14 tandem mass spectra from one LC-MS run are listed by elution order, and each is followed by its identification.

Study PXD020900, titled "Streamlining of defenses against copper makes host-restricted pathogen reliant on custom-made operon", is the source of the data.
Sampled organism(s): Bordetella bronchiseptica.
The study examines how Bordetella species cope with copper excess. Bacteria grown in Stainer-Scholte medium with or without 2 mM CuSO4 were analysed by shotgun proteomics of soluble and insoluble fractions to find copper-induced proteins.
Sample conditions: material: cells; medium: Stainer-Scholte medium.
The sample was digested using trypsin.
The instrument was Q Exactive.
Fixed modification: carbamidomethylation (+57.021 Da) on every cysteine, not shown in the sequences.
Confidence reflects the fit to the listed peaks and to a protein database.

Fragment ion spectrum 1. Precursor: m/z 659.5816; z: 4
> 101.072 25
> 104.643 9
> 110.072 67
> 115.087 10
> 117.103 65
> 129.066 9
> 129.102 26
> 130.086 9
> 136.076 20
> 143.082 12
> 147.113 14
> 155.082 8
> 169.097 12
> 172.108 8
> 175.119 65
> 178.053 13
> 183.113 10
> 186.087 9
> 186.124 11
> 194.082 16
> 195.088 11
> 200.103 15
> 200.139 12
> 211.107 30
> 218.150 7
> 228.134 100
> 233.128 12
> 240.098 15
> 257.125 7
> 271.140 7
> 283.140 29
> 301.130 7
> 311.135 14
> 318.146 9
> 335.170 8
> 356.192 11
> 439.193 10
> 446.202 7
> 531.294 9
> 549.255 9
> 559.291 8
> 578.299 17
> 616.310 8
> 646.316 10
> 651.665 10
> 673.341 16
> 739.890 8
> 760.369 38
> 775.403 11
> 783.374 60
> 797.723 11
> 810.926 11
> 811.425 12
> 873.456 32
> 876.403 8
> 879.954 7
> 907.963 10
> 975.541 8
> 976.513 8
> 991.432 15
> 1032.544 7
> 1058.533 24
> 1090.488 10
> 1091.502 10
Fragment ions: imm(Q) (101.072), imm(H) (110.072), y1 (175.119), a2 (200.139), b2-NH3 (211.107), b2 (228.134), internal-QAA (271.140), b3 (356.192), y6 (646.316), y13++ (739.890), y14++ (775.403), y7 (783.374), y15++ (810.926), y15++ isotope (811.425), y17++ (907.963)
Hits: {"VQQAAADHGHAAILTRPDHPTGTDR": "very likely, 90%"}
Mods: none | Order taken from the database: V1-Q2, A4-H8, G9-H10, I13-D18, P20-D24

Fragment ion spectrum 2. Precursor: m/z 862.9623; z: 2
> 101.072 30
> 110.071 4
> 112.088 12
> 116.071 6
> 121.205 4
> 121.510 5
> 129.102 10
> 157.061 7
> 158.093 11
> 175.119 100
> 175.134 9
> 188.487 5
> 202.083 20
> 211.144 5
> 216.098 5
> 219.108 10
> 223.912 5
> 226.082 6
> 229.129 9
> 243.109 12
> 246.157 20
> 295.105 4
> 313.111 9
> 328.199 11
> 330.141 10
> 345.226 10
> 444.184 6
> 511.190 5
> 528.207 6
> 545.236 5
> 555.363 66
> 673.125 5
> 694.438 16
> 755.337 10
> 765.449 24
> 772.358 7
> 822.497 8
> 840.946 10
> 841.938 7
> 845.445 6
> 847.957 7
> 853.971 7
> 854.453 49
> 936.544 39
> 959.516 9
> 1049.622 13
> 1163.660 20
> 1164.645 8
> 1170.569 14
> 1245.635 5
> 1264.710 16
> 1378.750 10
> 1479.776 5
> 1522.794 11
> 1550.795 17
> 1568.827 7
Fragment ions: imm(Q) (101.072), imm(R-NH3) (112.088), y1-NH3 (158.093), y1 (175.119), b2 (202.083), internal-PI (211.144), internal-NT (216.098), y2-NH3 (229.129), internal-NQ (243.109), y2 (246.157), b3-NH3 (313.111), y3-NH3 (328.199), b3 (330.141), y3 (345.226), b4 (444.184), b5-NH3 (528.207), b5 (545.236), y5 (555.363), y6-NH3 (694.438), b7-NH3 (755.337), b7 (772.358), y7-NH3 (822.497), p-H2O++ (853.971), p-NH3++ (854.453), y8-NH3 (936.544), y9-NH3 (1049.622), y10-NH3 (1163.660), b10 (1170.569), y11-NH3 (1264.710), y12-NH3 (1378.750), b13 (1479.776), b14 (1550.795)
Hits: {"SNQNTNINQRPIVAR": "near certain, 99%"}
Mods: none | Order taken from the database: S1-N2, N6-I7, N8-R10, P11-I12

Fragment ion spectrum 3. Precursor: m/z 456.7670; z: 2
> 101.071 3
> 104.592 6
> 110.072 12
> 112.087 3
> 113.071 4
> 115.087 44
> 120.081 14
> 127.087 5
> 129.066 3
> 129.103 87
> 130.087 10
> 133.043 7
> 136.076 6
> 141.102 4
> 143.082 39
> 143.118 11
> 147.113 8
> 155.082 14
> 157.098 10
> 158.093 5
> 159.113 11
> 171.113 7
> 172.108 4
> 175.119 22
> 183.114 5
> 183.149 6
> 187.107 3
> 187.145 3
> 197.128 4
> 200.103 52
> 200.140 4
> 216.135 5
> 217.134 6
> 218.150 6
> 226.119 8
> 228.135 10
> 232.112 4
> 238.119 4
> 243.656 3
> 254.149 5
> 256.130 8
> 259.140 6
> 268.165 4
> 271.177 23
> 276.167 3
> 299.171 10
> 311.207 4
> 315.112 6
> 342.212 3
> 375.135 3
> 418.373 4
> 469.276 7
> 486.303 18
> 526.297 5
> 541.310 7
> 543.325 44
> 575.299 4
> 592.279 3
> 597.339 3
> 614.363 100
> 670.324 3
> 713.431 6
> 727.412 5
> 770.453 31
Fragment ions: internal-AG-CO (101.071), imm(R-NH3) (112.087), a2 (115.087), internal-GP-CO (127.087), internal-AG (129.066), internal-GV-CO (129.103), b2 (143.082), internal-VA-CO (143.118), internal-GP (155.082), internal-GV (157.098), y1-NH3 (158.093), internal-VA (171.113), a3 (172.108), y1 (175.119), b3 (200.103), internal-AGP (226.119), internal-AGV (228.135), y2-NH3 (259.140), internal-GPL (268.165), a4 (271.177), y2 (276.167), b4 (299.171), y4-NH3 (469.276), y4 (486.303), y5-NH3 (526.297), y5 (543.325), y6-NH3 (597.339), y6 (614.363), y7 (713.431), y8 (770.453)
Hits: {"AAGVAGPLTR": "near certain, 99%"}
Mods: none | Order taken from the database: P7-L8

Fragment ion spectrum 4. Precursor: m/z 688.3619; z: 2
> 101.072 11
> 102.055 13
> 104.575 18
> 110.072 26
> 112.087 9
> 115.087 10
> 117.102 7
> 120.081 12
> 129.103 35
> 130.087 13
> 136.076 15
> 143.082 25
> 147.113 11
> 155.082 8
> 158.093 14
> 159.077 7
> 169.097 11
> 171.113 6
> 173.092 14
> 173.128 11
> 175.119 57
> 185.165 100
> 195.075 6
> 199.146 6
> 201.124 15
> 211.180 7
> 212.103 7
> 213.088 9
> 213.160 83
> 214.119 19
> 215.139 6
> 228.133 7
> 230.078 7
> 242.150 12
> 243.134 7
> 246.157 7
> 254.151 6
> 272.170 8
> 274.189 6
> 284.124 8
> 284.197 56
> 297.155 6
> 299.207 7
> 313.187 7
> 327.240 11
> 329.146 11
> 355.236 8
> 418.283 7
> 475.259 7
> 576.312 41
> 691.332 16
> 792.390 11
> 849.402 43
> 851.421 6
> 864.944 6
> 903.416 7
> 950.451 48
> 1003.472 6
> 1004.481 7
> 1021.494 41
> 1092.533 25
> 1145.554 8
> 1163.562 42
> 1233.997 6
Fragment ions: imm(R-NH3) (112.087), internal-AA-CO (115.087), internal-AA (143.082), internal-AT-H2O (155.082), y1-NH3 (158.093), internal-TG (159.077), internal-VA (171.113), internal-AT (173.092), y1 (175.119), a2 (185.165), b2 (213.160), internal-AAA (214.119), internal-VAA (242.150), y2 (274.189), b3 (284.197), internal-VAAA (313.187), a4 (327.240), b4 (355.236), y5 (475.259), y6 (576.312), y7 (691.332), y8 (792.390), y9 (849.402), y10 (950.451), y11-H2O (1003.472), y11-NH3 (1004.481), y11 (1021.494), y12 (1092.533), y13-H2O (1145.554), y13 (1163.562)
Hits: {"LVAAATGTDTGGSVR": "near certain, 99%"}
Mods: none | Order taken from the database: L1-V2, G11-S13

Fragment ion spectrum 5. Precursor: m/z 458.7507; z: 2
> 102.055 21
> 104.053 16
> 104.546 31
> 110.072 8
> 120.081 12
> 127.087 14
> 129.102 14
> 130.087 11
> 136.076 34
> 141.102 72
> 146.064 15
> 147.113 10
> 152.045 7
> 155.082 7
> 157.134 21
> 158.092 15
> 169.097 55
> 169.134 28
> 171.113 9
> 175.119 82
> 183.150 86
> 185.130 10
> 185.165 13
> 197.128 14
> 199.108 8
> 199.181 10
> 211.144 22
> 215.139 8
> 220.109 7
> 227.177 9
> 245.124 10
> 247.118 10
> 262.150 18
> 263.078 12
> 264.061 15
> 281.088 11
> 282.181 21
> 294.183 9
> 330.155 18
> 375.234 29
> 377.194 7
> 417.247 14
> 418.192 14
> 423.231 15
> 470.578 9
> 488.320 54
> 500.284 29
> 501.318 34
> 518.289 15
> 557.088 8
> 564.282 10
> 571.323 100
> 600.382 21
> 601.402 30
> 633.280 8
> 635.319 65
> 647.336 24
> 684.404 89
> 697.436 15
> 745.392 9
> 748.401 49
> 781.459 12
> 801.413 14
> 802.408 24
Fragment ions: imm(E) (102.055), imm(M) (104.053), a2 (141.102), y1-NH3 (158.092), b2 (169.097), y1 (175.119), b3 (282.181), y3 (417.247), y7++ (423.231), y4-CH4SO (500.284), y4 (564.282), y5-CH4SO (571.323), y5 (635.319), y6-CH4SO (684.404), y6 (748.401), y7-CH4SO (781.459)
Hits: {"APLAM[+15.9949]LER": "near certain, 99%"}
Mods: oxidation on M5 | Order taken from the database: L6-E7

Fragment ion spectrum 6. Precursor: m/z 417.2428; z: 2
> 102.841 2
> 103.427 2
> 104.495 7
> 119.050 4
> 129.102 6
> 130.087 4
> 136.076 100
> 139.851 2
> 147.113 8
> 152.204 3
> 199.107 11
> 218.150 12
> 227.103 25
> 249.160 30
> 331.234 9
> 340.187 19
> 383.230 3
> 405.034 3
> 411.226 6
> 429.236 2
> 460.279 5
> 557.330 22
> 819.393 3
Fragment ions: y1-H2O (129.102), y1-NH3 (130.087), imm(Y) (136.076), y1 (147.113), internal-PE-CO (199.107), y2 (218.150), internal-PE (227.103), a2 (249.160), y3 (331.234), internal-LPE (340.187), internal-PELA (411.226), y4 (460.279), y5 (557.330)
Hits: {"YLPELAK": "near certain, 99%"}
Mods: none | Order taken from the database: Y1-L2

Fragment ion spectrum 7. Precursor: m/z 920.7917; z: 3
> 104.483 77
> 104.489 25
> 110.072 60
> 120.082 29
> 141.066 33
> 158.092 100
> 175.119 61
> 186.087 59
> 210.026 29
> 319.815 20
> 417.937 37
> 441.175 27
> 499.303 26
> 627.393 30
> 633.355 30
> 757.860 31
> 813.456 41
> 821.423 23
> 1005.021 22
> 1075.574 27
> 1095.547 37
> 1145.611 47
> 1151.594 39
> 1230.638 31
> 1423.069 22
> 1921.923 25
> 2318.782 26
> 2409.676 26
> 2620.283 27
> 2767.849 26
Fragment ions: imm(H) (110.072), imm(F) (120.082), a2 (158.092), y1 (175.119), b2 (186.087), b5-H2O (441.175), y4 (499.303), y5 (627.393), b14++ (757.860), y7 (813.456), y18-NH3++ (1005.021), y10 (1145.611), y20++ (1151.594), y22++ (1230.638)
Hits: {"NADGTIYQRPFGGHTANFGEKPVQR": "very likely, 90%"}
Mods: none | Order taken from the database: N1-A2, G4-T5, I6-H14, A16-F18, G19-E20, P22-Q24

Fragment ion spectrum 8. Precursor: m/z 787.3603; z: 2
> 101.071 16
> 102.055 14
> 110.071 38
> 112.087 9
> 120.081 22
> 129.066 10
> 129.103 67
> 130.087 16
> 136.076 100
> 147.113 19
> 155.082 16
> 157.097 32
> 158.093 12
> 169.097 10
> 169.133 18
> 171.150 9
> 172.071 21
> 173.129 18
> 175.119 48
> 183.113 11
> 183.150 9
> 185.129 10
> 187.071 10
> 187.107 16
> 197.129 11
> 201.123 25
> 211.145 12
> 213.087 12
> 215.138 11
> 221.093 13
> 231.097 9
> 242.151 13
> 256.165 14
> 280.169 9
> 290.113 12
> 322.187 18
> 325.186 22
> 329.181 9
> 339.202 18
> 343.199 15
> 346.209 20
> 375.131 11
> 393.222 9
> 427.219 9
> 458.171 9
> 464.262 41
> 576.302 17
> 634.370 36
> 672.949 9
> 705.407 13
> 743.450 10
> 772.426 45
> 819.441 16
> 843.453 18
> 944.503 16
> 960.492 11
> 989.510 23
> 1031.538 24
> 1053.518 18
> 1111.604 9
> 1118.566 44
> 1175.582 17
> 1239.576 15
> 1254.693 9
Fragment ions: imm(E) (102.055), imm(R-NH3) (112.087), imm(F) (120.081), imm(Y) (136.076), y1-NH3 (158.093), b2 (172.071), y1 (175.119), internal-AGI (242.151), internal-IAA (256.165), y2 (322.187), b4-NH3 (375.131), y3 (393.222), y4 (464.262), y6 (634.370), y7 (705.407), y8 (819.441), y10-CH4SO (989.510), y10 (1053.518), y11-CH4SO (1118.566), y12-CH4SO (1175.582), y12 (1239.576)
Hits: {"GNYGESM[+15.9949]NAGIAAFR": "near certain, 99%"}
Mods: oxidation on M7 | Order taken from the database: G1-N2, G4-E5, S6-M7, G10-I11

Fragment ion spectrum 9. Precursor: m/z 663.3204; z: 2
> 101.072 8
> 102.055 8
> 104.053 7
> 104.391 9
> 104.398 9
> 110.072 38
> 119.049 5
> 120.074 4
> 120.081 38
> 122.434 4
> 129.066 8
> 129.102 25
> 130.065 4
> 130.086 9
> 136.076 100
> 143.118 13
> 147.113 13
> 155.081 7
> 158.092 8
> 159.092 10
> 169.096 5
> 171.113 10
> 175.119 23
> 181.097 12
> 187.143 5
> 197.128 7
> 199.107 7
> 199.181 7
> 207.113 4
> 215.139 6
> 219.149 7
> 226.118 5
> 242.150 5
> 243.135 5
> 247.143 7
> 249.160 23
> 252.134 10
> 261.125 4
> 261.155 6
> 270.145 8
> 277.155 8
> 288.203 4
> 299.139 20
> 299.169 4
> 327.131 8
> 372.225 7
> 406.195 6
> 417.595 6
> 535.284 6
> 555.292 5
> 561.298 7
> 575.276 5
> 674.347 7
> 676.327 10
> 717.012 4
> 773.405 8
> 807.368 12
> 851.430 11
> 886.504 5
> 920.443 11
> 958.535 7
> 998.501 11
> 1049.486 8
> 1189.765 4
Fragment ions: imm(E) (102.055), imm(M) (104.053), imm(Y) (136.076), y1-NH3 (158.092), y1 (175.119), a2 (249.160), b2 (277.155), b3 (406.195), y5 (561.298), y6 (676.327), y7 (807.368), y8 (920.443), y9 (1049.486)
Hits: {"IYEIMDADTVR": "near certain, 99%"}
Mods: none | Order taken from the database: I1-Y2, A7-V10

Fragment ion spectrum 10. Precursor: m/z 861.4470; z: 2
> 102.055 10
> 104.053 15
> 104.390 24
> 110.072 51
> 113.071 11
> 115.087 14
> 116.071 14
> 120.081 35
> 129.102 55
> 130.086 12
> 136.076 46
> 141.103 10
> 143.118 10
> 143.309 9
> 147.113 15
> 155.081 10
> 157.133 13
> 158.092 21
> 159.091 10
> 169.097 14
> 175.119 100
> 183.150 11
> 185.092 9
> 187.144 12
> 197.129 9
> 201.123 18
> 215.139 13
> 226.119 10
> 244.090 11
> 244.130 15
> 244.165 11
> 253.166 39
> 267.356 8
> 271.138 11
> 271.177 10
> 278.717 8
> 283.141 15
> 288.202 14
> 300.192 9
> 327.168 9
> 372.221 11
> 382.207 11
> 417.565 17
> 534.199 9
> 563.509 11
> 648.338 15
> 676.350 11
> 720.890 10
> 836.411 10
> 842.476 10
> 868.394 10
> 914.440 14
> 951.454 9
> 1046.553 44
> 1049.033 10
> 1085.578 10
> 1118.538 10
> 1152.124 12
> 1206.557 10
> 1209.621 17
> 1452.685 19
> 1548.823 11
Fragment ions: imm(E) (102.055), imm(M) (104.053), imm(Y) (136.076), y1-NH3 (158.092), y1 (175.119), b2-NH3 (253.166), y2-NH3 (271.177), y2 (288.202), y3-NH3 (372.221), b3-NH3 (382.207), b5 (676.350), y7 (836.411), y9 (1046.553), y10 (1209.621), y12 (1452.685)
Hits: {"IRENYPIGCMVTLR": "very likely, 90%"}
Mods: only the fixed ones | Order taken from the database: I1-R2, E3-N4, P6-I7, G8-T12

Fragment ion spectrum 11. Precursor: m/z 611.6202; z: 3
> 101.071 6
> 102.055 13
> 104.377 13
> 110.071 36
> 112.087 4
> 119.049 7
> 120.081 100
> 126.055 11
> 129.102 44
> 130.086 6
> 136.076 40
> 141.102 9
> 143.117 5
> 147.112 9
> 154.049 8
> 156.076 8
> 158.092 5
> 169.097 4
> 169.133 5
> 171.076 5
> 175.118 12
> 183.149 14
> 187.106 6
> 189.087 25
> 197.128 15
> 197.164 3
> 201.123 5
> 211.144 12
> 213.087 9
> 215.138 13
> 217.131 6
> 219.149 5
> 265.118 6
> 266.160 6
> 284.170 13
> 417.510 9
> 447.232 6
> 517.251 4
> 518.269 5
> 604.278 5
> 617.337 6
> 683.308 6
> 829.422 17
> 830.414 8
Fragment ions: imm(E) (102.055), imm(H) (110.071), imm(F) (120.081), y1-H2O (129.102), y1-NH3 (130.086), imm(Y) (136.076), y1 (147.112), internal-VP-CO (169.133), a2 (189.087), internal-VP (197.128), internal-PD (213.087), internal-YT (265.118), y2-H2O (266.160), y2 (284.170), y3 (447.232), y4 (518.269), y5 (617.337), internal-PDVAYH (683.308), y7 (829.422)
Hits: {"SEGGYTYFVPDVAYHK": "very likely, 90%"}
Mods: none | Order taken from the database: S1-V9, P10-D11

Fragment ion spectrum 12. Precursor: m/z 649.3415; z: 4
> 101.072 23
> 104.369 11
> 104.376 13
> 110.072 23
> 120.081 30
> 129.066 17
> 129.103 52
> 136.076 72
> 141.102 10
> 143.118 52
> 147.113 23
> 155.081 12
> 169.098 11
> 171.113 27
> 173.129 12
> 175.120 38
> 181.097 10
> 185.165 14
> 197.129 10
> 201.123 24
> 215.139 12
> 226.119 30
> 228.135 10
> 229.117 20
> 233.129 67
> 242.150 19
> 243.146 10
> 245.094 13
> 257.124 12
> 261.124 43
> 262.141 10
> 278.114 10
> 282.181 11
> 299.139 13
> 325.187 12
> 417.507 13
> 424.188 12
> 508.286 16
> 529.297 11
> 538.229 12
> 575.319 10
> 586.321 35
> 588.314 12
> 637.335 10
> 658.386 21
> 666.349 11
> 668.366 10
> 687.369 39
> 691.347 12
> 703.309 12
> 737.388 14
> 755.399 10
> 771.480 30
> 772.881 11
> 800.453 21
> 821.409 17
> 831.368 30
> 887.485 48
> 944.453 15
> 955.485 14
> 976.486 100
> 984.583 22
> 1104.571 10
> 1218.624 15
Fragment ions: imm(Q) (101.072), imm(Y) (136.076), a2 (143.118), b2 (171.113), y1 (175.120), b3 (228.135), internal-AGL (242.150), internal-GAQ (257.124), internal-PYY (424.188), y4 (508.286), internal-PYYN (538.229), y5 (637.335), b8 (668.366), y11++ (691.347), b9-H2O (737.388), b9 (755.399), y12++ (772.881), y13++ (821.409), y16-NH3++ (955.485), y8 (976.486), y9 (1104.571), y10 (1218.624)
Hits: {"AVGAQAGLSVVPYYNKPNQEGIYR": "near certain, 99%"}
Mods: none | Order taken from the database: A1-V2, A4-L8, P17-Q19, G21-Y23

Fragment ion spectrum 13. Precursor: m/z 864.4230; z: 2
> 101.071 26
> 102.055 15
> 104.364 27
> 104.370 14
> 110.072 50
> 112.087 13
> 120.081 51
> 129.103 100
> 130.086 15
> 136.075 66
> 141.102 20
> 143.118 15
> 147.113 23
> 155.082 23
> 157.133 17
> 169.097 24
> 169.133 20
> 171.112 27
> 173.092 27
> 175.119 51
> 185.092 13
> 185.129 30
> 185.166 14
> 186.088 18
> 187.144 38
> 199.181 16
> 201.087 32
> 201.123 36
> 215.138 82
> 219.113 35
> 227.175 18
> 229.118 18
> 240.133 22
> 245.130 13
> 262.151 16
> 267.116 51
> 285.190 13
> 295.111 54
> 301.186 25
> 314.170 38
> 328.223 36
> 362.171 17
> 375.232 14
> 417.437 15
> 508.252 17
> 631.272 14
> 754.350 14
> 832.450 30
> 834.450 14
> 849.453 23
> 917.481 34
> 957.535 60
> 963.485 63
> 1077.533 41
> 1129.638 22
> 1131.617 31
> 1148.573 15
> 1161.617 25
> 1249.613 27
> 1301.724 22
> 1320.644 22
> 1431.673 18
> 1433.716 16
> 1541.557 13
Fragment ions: imm(E) (102.055), imm(R-NH3) (112.087), imm(Y) (136.075), y1 (175.119), a2 (267.116), b2 (295.111), y9 (963.485), y10 (1077.533), y11 (1148.573), y12 (1249.613), y13 (1320.644), y14 (1433.716)
Hits: {"YMIATANPLASEAGYR": "very likely, 90%"}
Mods: none | Order taken from the database: Y1-M2, P8-Y15
Looks chimeric with: EALIAVTIPERPGSFK/2 at m/z 864.49, with y1 (147.113), b2 (201.087), b3 (314.170), y8 (917.481), y10 (1131.617), y12 (1301.724)

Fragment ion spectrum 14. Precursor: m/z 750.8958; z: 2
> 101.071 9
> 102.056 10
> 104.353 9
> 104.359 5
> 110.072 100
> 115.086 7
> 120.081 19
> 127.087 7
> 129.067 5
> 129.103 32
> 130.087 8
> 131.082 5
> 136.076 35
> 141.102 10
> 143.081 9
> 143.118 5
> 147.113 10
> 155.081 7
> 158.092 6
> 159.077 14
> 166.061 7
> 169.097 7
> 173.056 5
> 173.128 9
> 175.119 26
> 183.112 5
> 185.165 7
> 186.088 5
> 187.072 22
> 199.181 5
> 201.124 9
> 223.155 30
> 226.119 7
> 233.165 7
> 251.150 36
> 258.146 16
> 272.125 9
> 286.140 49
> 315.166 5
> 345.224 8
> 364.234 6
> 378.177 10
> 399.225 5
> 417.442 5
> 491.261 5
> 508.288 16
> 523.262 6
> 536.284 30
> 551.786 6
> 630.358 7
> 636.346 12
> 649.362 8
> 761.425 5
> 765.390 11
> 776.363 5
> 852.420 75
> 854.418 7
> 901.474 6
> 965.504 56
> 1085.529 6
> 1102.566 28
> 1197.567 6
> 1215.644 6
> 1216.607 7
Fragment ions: imm(E) (102.056), imm(H) (110.072), imm(Y) (136.076), y1-NH3 (158.092), b2 (173.056), internal-IS-CO (173.128), y1 (175.119), internal-IS-H2O (183.112), internal-AN (186.088), internal-IS (201.124), internal-LH-CO (223.155), internal-LH (251.150), a3 (258.146), b3 (286.140), internal-LLH (364.234), b4 (399.225), a5 (508.288), y4 (523.262), b5 (536.284), y9++ (551.786), y5 (636.346), b6 (649.362), y6 (765.390), y7 (852.420), y8 (965.504), y9-NH3 (1085.529), y9 (1102.566), y10 (1215.644)
Hits: {"DGLLHISEIANYR": "near certain, 99%"}
Mods: none | Order taken from the database: D1-G2, A10-Y12